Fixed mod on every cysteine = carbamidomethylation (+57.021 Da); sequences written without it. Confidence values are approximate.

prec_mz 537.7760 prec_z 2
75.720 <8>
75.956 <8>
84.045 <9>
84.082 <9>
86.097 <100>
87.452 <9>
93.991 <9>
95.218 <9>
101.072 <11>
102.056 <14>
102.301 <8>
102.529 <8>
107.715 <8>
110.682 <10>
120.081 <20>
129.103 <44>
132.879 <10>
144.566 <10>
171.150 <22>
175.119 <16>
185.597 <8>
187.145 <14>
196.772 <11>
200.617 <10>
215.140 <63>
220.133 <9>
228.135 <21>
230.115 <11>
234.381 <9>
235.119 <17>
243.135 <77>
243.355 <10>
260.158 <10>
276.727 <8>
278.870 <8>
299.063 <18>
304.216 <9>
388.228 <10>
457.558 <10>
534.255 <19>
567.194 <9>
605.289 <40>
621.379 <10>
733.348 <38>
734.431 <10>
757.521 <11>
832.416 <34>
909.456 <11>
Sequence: LEVQAETER
Confidence in the match: very strong, 99%
Also possible: none
Mods: none
Molecular formula: C44H75N13O18
Theoretical neutral mass: 1073.5353 Da
Precursor error: +2.0 ppm
Explained intensity: 52%
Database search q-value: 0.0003
Protein match: Pinin (pnn, A0A8C4IA58)
Species: Dicentrarchus labrax
Precursor neutral mass: 1073.537 Da
Fragment ions:
84.045  immonium E-H2O
86.097  immonium L/I
101.072  immonium Q
102.056  immonium E
175.119  y1
215.140  a2
228.135  int. VQ
243.135  b2
534.255  y4
605.289  y5
733.348  y6
832.416  y7

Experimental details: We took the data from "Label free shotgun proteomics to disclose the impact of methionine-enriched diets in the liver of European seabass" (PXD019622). The sample material stems from Dicentrarchus labrax. Recorded for this sample: material: liver; time: 85 days of feeding. Digestion: trypsin. MS used: Q Exactive.